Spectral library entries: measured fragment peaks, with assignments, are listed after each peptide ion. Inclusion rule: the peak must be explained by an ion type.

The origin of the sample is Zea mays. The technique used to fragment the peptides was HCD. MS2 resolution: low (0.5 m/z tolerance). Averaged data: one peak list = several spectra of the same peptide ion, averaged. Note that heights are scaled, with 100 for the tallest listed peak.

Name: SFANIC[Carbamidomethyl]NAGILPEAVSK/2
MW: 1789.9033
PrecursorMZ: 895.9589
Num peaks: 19
333.23 15 y3
402.32 9 b4-H2O
403.21 11 b4-NH3
404.31 18 y4
420.27 20 b4
516.31 19 b5-NH3 or y5-NH3
533.36 19 b5 or y5
612.37 13 y6-H2O
630.46 100 y6
631.43 28 y6 isotope
725.51 6 y7-H2O
743.54 45 y7
744.52 13 y7 isotope
856.63 10 y8
913.63 40 y9
1098.69 20 y11
1099.66 10 y11 isotope
1258.69 36 y12
1259.69 22 y12 isotope
Confidence: 0.99